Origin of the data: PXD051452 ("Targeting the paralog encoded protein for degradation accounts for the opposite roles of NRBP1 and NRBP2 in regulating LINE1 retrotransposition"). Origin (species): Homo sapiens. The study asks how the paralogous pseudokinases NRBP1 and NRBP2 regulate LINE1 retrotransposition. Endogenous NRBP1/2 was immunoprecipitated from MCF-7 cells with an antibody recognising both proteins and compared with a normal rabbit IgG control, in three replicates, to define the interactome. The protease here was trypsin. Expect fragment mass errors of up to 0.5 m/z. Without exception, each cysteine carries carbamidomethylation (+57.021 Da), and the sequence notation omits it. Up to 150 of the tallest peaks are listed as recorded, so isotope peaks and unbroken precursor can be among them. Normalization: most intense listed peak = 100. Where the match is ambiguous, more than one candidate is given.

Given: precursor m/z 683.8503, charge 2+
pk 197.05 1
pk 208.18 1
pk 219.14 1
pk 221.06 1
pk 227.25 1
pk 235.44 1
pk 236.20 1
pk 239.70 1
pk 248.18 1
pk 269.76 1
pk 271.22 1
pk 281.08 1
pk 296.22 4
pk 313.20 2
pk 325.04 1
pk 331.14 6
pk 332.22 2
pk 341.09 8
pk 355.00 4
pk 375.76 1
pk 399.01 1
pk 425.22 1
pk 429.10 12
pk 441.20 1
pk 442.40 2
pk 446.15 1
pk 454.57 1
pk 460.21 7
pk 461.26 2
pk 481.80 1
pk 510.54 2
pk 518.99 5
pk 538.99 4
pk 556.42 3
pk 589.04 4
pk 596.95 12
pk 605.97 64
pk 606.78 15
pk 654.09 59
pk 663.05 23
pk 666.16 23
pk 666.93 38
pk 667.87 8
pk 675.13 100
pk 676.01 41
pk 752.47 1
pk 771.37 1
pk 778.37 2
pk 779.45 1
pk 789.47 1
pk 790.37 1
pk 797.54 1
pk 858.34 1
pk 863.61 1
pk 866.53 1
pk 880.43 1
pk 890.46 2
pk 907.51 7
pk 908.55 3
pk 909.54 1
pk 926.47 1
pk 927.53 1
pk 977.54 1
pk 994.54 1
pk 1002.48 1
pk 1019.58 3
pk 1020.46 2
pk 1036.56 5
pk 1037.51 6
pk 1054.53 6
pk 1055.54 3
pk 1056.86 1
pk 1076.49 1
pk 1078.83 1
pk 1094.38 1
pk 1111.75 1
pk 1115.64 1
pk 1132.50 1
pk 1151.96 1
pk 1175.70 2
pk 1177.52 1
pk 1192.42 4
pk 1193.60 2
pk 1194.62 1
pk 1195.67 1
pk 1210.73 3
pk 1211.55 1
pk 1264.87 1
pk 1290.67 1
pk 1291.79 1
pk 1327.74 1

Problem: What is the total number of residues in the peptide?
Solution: 11 amino acid residues.

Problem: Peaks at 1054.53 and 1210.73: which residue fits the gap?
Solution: Measured gap 156.20 versus residue mass 156.10: a match to arginine (R).

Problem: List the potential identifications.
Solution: RRQHEAEEGVR - 99%

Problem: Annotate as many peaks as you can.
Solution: 296.22 b2-17; 331.14 y3; 460.21 y4; 461.26 y4 M+1; 596.95 b10(2+) or y10-18(2+); 605.97 y10(2+); 675.13 parent-18(2+); 890.46 b7-17; 907.51 b7; 908.55 b7 M+1; 1019.58 b8-17; 1037.51 y9-17; 1054.53 y9; 1055.54 y9 M+1; 1210.73 y10; 1211.55 y10 M+1

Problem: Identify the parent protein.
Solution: Plectin (PLEC, Q15149), residues 2694 to 2704.

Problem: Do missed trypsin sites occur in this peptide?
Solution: 2; cleavage was missed after R1 and R2.

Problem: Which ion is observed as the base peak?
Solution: m/z: 675.13 | Ion: parent-18(2+) | Description: the whole peptide after loss of water